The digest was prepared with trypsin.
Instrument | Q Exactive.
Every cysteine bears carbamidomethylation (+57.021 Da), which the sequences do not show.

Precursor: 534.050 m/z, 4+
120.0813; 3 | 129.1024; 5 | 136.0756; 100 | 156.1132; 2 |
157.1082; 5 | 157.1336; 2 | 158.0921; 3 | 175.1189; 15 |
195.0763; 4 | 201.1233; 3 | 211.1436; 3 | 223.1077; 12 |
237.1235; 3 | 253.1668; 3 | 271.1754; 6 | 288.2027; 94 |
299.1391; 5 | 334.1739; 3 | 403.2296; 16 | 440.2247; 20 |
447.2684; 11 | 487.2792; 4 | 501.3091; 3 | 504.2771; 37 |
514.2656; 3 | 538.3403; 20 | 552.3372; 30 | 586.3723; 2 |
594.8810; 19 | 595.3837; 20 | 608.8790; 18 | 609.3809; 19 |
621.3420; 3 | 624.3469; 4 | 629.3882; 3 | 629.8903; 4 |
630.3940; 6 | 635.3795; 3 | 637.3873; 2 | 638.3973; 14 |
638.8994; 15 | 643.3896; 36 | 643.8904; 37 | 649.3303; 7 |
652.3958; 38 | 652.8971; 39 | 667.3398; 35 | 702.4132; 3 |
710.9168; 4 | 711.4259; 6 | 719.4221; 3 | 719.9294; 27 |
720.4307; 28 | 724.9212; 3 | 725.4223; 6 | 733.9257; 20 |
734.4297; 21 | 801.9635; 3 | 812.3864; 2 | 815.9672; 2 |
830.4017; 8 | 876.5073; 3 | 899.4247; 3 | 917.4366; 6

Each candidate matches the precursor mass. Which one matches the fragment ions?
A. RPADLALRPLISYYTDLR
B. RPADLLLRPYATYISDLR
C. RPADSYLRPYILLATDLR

Choose A, RPADLALRPLISYYTDLR.

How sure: 99%
Assigned peaks: 136.0756 (imm Y); 157.1082 (y1-H2O); 158.0921 (y1-NH3); 175.1189 (y1); 201.1233 (internal IS); 211.1436 (internal PL); 271.1754 (y2-NH3); 288.2027 (y2); 334.1739 (y5++); 403.2296 (y3); 440.2247 (b4); 447.2684 (b8++); 487.2792 (b9-NH3++); 504.2771 (y4); 552.3372 (b10++); 608.8790 (b11++); 609.3809 (b11++ M+1); 624.3469 (b6); 643.3896 (b12-H2O++); 643.8904 (b12-H2O++ M+1); 649.3303 (y5-H2O); 652.3958 (b12++); 652.8971 (b12++ M+1); 667.3398 (y5); 719.4221 (b7-H2O); 724.9212 (b13-H2O++); 733.9257 (b13++); 734.4297 (b13++ M+1); 812.3864 (y6-H2O); 830.4017 (y6); 876.5073 (b8-NH3); 899.4247 (y7-H2O); 917.4366 (y7)